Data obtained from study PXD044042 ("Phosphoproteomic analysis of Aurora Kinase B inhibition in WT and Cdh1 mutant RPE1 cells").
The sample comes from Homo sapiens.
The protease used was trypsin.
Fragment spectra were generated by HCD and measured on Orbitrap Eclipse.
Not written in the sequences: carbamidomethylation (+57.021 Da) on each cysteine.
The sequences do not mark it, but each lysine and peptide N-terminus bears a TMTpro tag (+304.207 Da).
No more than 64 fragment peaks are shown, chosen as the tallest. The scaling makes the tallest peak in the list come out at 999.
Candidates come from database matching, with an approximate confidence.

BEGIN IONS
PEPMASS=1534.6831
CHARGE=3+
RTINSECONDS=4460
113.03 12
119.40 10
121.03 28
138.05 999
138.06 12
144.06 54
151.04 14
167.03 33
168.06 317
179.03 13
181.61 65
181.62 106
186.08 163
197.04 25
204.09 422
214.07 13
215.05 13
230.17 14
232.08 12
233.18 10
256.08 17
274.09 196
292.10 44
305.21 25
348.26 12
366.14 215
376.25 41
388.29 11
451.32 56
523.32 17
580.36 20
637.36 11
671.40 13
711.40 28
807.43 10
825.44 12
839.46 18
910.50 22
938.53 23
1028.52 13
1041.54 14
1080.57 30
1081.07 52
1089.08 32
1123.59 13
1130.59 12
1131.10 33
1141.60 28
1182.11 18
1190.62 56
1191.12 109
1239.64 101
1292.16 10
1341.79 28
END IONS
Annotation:
y1 +K: 451.32
y2 +E: 580.36
y3 +M: 711.40
y4 +Q: 839.46
y5 +A: 910.50
y6 +M: 1041.54
y8 +PT: 1239.64
b1 +A: 376.25
b2 +F: 523.32
b3 +N: 637.36
b5 +ST: 825.44
b6 +L: 938.53
b5-H2O: 807.43
a1: 348.26
ox HexNAc fragment: 138.05
ox HexNAc fragment: 144.06
ox HexNAc-2H2O: 168.06
ox HexNAc-H2O: 186.08
ox HexNAc: 204.09
ox NeuAc-H2O: 274.09
ox NeuAc: 292.10
ox HexHexNAc: 366.14
Y0++: 1089.08
Y1++: 1190.62
Y2++: 1292.16
cleaved tag: 305.21
Y1++ isotope: 1191.12
Likeliest peptide: AFNSTLPTMAQMEK plus an N-glycan near 2425 Da; its composition is open - very likely, 90%
Observed mass: 4601.027 Da